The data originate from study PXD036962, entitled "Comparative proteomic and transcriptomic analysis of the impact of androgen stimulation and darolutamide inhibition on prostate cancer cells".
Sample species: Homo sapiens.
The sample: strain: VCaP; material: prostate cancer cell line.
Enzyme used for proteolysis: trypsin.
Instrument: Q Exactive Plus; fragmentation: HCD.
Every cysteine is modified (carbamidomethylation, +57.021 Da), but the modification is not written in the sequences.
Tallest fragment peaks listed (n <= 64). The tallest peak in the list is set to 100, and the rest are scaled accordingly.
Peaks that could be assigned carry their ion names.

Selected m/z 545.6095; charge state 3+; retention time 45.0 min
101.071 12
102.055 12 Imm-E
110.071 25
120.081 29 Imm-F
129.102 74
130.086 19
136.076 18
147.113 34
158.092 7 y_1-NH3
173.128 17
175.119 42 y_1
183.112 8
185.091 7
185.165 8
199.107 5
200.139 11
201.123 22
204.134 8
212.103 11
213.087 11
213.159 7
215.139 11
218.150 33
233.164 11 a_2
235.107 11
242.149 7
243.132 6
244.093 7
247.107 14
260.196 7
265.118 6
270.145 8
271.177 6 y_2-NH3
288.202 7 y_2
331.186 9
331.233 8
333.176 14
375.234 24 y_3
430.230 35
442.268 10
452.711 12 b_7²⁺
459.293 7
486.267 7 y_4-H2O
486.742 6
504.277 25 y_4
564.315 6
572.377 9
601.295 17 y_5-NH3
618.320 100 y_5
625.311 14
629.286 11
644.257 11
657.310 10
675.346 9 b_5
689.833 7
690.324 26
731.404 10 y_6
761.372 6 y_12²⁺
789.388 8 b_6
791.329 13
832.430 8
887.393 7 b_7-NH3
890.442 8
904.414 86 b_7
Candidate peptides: {"LFREENDINESIR": "high, 99%"}
Mods: none; Chemical formula: C69H111N21O25; Calculated mass: 1633.8060 Da; Intensity explained: 41%; Bond coverage: 9 of 12; Protein: Unconventional myosin-Vc (MYO5C, Q9NQX4); Protein positions: 1186-1198; Species: Homo sapiens; Precursor neutral mass: 1633.807 Da; Order taken from the database: F2-E5